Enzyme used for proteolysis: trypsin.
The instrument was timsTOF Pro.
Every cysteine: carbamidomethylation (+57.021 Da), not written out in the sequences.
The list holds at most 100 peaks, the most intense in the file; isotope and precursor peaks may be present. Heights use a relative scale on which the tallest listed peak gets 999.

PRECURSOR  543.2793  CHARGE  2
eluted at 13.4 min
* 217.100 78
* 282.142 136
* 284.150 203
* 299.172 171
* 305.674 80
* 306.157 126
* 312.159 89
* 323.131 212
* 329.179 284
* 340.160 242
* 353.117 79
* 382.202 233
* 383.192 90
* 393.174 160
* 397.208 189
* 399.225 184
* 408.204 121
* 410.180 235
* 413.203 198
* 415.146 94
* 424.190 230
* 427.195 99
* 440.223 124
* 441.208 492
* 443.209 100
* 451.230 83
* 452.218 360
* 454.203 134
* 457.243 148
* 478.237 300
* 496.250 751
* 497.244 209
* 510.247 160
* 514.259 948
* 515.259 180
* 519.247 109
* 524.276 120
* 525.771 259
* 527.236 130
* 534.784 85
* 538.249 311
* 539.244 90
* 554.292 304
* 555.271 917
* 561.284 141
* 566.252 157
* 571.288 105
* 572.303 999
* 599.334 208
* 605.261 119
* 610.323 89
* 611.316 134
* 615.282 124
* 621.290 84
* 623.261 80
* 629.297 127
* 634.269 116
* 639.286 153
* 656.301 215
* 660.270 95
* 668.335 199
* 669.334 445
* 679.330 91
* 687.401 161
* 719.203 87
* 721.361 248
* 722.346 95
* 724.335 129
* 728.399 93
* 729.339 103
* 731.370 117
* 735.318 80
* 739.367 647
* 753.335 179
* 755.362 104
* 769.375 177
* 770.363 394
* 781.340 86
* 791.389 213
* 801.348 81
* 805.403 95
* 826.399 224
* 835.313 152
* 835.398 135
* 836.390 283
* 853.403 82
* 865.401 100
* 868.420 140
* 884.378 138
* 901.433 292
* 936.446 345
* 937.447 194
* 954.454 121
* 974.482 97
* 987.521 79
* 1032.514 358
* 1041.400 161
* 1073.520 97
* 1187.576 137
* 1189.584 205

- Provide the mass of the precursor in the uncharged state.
  1084.544 Da, found by subtracting 1.00728 from the m/z and multiplying the difference by 2.

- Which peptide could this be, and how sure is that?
  QAVTNPQNTL
Probability: 99%

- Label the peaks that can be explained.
  b3-NH3+ 282.142, b3+ 299.172, y3-H2O+ 329.179, NPQ internal 340.160, b4-H2O+ 382.202, b4-NH3+ 383.192, TNPQ internal 441.208, NPQN internal 454.203, y4-H2O+ 457.243, b5-H2O+ 496.250, b5-NH3+ 497.244, b5+ 514.259, b5+ iso1 515.259, y5-H2O+ 554.292, y5-NH3+ 555.271, y5+ 572.303, b6+ 611.316, y6-H2O+ 668.335, b7-H2O+ 721.361, b7-NH3+ 722.346, b7+ 739.367, y7-H2O+ 769.375, y7-NH3+ 770.363, b8-H2O+ 835.398, b8-NH3+ 836.390, b8+ 853.403, b9-H2O+ 936.446, b9-H2O+ iso1 937.447, b9+ 954.454

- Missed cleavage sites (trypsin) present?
  None present.

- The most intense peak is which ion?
  The m/z 572.303 peak is y5+, meaning the last 5 residues (PQNTL), charge 1+.

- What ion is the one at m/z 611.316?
  The ion b6+ gives the peak at m/z 611.316; it corresponds to the first 6 residues (QAVTNP), charge 1+.